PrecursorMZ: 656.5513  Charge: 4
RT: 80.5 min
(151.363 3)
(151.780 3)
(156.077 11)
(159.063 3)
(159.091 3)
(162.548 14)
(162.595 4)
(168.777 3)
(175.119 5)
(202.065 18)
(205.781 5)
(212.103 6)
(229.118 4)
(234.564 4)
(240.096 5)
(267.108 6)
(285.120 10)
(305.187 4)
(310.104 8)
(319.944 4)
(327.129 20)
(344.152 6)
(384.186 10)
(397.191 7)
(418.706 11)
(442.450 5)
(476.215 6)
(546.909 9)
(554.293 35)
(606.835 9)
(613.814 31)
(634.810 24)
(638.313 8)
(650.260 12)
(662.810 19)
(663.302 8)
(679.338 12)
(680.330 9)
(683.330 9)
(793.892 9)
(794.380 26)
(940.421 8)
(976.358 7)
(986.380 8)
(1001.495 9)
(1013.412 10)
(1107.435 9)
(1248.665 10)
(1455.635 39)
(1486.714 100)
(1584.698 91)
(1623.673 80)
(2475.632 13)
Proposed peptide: AGS(+79.97)LHKHELAEAMEVEQEGLVEH
Certainty: 90%
Alternatives: none
Modifications: phosphorylation on S3
Chemical formula: C108H172N31O41PS
Precursor error: -0.9 ppm
Share of listed intensity explained: 53%
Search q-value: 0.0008
Measured neutral mass: 2622.176 Da
Order not fixed by the main ion series: A1-E8, L9-A12, V15-Q17, G19-L20
Marked peaks:
ion	m/z
b14-H3PO4	1486.71
b14	1584.70
b13	1455.64
y5	554.29
b12-H3PO4^2	613.81
y7-NH3	794.38
b12^2	662.81
b13-H3PO4^2	679.34
y1	156.08
y3	384.19
y2	285.12
y6	683.33
b8	940.42
y7-H2O^2	397.19
y2-H2O	267.11
internal EV	229.12

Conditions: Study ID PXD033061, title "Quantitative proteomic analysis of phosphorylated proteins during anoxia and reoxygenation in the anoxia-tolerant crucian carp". Origin (species): Carassius carassius. Sample conditions: material: brain; extract: phosphopeptides (TiO2 enrichment). The peptides come from proteins digested with trypsin. Source instrument: Q Exactive.